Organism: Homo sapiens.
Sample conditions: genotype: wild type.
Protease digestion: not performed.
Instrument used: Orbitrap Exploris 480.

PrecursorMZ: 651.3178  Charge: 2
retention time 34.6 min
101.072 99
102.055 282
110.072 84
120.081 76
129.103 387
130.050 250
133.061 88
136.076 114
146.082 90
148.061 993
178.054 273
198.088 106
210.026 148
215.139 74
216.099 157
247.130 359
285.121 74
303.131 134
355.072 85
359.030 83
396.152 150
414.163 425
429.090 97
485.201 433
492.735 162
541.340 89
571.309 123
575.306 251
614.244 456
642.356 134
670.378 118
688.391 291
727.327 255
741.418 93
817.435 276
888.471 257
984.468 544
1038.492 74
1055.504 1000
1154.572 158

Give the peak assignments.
{"1055.50": "b10+", "148.06": "y1+", "984.47": "b9+", "614.24": "b6+", "485.20": "b5+", "414.16": "b4+", "247.13": "y2+", "688.39": "y6+", "102.06": "Imm-E", "817.44": "y7+", "888.47": "y8+", "727.33": "b7+", "575.31": "y5+", "130.05": "y1-H2O+", "492.74": "b9++", "1154.57": "b11+", "216.10": "internal SQ", "396.15": "b4-H2O+", "303.13": "internal SSQ", "670.38": "y6-H2O+", "198.09": "internal SQ-H2O", "101.07": "Imm-Q", "285.12": "internal SSQ-H2O"}

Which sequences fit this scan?
1) [Gln->pyro-Glu]-QSSQAELKEAVE | very high

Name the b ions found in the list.
b4, b5, b6, b7, b9, b10 and b11.

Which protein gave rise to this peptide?
Chromogranin-A (CHGA, P10645), residues 111 to 122.